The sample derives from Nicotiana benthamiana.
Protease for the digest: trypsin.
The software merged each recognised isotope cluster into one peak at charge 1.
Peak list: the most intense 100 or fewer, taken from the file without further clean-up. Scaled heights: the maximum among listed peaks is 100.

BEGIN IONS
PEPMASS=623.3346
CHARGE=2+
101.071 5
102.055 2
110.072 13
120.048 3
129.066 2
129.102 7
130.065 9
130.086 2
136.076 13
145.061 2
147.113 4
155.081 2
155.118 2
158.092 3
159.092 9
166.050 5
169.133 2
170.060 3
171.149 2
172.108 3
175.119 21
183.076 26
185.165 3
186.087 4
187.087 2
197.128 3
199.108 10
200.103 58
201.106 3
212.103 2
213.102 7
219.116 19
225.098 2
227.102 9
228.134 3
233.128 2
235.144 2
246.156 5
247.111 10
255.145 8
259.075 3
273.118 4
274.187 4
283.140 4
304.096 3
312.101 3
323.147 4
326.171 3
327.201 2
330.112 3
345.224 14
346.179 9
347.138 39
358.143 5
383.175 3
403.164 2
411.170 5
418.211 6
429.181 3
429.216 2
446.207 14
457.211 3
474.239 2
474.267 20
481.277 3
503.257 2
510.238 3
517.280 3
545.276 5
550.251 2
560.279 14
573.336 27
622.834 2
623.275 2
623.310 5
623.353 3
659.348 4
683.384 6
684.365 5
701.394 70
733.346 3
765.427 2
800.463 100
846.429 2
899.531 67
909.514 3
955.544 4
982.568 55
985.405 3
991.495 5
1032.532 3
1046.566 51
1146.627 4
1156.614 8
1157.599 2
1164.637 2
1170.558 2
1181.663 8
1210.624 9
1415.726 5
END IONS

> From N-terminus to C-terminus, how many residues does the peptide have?
A total of 11 residues.

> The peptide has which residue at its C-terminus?
Arginine (R)

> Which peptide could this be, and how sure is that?
AQM(ox)VVQVEAVR
Conf.: 99%

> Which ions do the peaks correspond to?
101.071  imm. Q
102.055  imm. E
158.092  y1-NH3
172.108  a2
175.119  y1
183.076  b2-NH3
200.103  b2
201.106  b2 M+1
219.116  int(M(ox)V-CO)
228.134  int(VQ)
247.111  int(M(ox)V)
274.187  y2
283.140  b3-CH4SO
327.201  int(VVQ)
330.112  b3-NH3
345.224  y3
346.179  int(M(ox)VV)
347.138  b3
418.211  a4
429.181  b4-NH3
446.207  b4
474.239  int(QM(ox)VV)
474.267  y4
481.277  b5-CH4SO
517.280  a5
545.276  b5
573.336  y5
683.384  y6-H2O
684.365  y6-NH3
701.394  y6
800.463  y7
899.531  y8
982.568  y9-CH4SO
1046.566  y9
1156.614  y10-H2O
1157.599  y10-NH3